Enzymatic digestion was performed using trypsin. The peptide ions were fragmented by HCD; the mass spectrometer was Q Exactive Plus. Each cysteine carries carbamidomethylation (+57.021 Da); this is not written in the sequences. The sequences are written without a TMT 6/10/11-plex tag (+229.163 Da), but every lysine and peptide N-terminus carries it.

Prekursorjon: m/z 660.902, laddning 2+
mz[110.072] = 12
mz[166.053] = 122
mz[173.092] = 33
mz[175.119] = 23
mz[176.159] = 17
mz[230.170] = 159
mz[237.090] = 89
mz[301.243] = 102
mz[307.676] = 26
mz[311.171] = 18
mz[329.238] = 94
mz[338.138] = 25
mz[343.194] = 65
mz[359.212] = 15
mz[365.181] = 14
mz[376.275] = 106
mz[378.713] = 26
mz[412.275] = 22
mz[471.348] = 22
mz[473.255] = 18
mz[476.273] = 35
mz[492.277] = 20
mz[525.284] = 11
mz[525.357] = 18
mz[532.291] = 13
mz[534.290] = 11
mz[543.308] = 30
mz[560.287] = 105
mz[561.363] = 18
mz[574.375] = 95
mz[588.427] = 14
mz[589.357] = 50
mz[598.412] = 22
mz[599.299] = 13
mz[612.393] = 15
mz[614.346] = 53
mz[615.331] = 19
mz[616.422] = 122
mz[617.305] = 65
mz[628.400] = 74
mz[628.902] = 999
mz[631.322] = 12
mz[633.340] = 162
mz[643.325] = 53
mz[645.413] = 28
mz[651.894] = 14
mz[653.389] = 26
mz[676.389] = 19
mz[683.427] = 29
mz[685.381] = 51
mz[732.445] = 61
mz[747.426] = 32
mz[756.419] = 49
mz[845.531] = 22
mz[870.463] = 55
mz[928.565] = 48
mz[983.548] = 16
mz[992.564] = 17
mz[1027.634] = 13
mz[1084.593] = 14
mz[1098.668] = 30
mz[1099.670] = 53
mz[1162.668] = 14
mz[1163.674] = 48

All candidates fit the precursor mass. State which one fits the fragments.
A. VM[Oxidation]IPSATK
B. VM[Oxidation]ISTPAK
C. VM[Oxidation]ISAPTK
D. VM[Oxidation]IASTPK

C
The b and y ions that match come to 7 for A, 9 for B, 11 for C and 9 for D.

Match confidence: 99%
Fragment ions: cleaved tag at 230.170 | a1 at 301.243 | b1 at 329.238 | y1 at 376.275 | b2-CH4SO at 412.275 | b2 at 476.273 | b3-CH4SO at 525.357 | a3 at 561.363 | y3 at 574.375 | b3 at 589.357 | b4-CH4SO at 612.393 | precursor-CH4SO²⁺ at 628.902 | y4 at 645.413 | precursor-H2O²⁺ at 651.894 | b4 at 676.389 | b5-CH4SO at 683.427 | y5 at 732.445 | b5 at 747.426 | y6 at 845.531 | y7-CH4SO at 928.565 | y7 at 992.564